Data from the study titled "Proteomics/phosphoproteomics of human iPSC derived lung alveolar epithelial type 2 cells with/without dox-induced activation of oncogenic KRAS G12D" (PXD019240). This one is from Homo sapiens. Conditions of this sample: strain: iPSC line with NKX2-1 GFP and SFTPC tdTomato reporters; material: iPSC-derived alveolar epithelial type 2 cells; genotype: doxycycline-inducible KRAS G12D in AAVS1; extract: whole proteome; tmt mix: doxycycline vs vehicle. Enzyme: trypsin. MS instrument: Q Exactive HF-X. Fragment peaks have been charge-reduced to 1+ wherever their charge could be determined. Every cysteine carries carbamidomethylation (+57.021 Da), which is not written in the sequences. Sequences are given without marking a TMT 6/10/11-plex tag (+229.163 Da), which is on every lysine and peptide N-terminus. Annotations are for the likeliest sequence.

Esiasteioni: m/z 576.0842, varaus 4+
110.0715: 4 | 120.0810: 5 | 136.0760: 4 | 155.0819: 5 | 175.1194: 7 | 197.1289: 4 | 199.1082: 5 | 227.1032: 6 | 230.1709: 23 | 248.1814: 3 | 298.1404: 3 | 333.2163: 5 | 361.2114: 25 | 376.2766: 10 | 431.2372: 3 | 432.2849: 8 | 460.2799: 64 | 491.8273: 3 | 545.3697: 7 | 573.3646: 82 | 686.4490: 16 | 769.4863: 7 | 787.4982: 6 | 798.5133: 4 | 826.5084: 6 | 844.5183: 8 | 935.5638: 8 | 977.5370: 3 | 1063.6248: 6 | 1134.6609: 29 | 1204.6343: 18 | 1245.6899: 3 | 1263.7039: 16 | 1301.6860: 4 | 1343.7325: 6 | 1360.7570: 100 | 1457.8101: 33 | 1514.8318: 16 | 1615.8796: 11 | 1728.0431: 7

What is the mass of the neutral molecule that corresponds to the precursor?
2300.308 Da, calculated as (m/z − 1.00728) × 4.

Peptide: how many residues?
Peptide length = 17 residues.

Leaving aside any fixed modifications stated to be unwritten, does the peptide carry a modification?
No, none.

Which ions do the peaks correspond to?
ion	m/z
y_1 +R	175.1194
y_4 +AQG	431.2372
y_6 +FK	935.5638
y_7 +Q	1063.6248
y_8 +A	1134.6609
y_9 +E	1263.7039
y_10 +P	1360.7570
y_11 +P	1457.8101
y_12 +G	1514.8318
y_13 +T	1615.8796
b_1 +M	361.2114
b_2 +V	460.2799
b_3 +I	573.3646
b_4 +I	686.4490
b_5 +T	787.4982
b_6 +G	844.5183
y_9-H2O	1245.6899
y_10-NH3	1343.7325
b_5-H2O	769.4863
b_6-H2O	826.5084
a_1	333.2163
a_2	432.2849
a_3	545.3697
int. GP	155.0819
int. PE-CO	199.1082
int. PE	227.1032
int. PEA	298.1404
immonium F	120.0810
whole tag	230.1709

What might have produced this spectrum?
1. MVIITGPPEAQFKAQGR 99%

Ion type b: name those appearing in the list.
b1, b2, b3, b4, b5 and b6.

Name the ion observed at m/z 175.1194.
Assignment for m/z 175.1194: y_1, i.e. the last residue (R), charge 1+.

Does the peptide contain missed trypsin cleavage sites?
Yes: after K13 (1 in all).